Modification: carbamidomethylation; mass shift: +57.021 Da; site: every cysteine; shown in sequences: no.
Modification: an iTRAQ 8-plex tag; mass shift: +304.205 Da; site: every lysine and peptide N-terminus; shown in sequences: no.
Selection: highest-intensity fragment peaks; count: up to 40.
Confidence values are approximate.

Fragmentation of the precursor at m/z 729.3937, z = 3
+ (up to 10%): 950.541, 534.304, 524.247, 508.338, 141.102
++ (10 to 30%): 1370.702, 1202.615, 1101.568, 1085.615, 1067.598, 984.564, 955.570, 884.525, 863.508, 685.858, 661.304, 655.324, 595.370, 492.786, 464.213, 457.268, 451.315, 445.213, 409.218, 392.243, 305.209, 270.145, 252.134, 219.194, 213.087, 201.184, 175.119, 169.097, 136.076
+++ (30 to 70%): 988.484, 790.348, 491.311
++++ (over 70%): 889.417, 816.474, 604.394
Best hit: SVIPDPATLVVEHDFSR
Estimated confidence: weak
Close rivals: SVLPDPATLVVEHDFSR (weak)
Observed mass: 2185.159 Da
Labelled peaks (best match):
b(5): 816.474
b(3): 604.394
y(7): 889.417
y(8): 988.484
b(2): 491.311
y(6): 790.348
y(5): 661.304
y(10): 1202.615
internal PD: 213.087
internal PAT-H2O: 252.134
y(9): 1101.568
b(8)-H2O: 1067.598
y(3): 409.218
internal PAT: 270.145
y(1): 175.119
b(1): 392.243
y(12): 1370.702
y(12)²⁺: 685.858
b(7): 984.564
b(8): 1085.615
internal PA: 169.097
y(7)²⁺: 445.213
y(4): 524.247
internal PA-CO: 141.102

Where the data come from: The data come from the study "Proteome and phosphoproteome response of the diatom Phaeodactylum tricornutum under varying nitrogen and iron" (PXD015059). The sample was sourced from Phaeodactylum tricornutum. Experimental condition: material: cells. For digestion, trypsin was used. Which instrument? LTQ Orbitrap Velos.